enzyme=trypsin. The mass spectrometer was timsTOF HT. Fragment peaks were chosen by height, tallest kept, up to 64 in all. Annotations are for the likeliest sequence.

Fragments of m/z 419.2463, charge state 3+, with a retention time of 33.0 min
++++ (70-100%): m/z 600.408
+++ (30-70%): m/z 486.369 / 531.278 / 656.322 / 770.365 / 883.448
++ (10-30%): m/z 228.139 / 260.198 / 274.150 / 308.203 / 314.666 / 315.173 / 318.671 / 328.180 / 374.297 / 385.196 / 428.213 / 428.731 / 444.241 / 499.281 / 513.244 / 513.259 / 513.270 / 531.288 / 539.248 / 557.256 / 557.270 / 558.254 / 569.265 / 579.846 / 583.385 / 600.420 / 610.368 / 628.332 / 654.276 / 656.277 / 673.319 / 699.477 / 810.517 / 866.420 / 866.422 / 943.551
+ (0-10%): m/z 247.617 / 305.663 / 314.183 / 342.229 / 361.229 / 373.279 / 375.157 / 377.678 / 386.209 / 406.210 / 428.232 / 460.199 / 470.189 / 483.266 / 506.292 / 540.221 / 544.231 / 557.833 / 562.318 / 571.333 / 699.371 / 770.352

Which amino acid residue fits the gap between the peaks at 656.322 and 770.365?
Taking the difference yields 114.043, in agreement with asparagine (N), residue mass 114.043.

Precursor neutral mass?
1254.717 Da, which is the difference m/z − 1.00728 multiplied by 3.

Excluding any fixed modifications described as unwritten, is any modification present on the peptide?
None to report.

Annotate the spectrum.
260.198  y2
373.279  y3
486.369  y4
600.408  y5
699.477  y6
943.551  y8
579.846  y10++
428.213  b4
557.256  b5
656.322  b6
770.365  b7
883.448  b8
583.385  y5-NH3
810.517  y7-H2O
571.333  y10-NH3++
539.248  b5-H2O
540.221  b5-NH3
866.422  b8-NH3
628.332  a6

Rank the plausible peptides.
PSKDEVNILLK (near certain)

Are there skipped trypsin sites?
The enzyme failed to cut after K3, giving a count of 1.

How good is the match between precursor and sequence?
That is an error of -1.0 ppm, since the calculated m/z is 419.2467.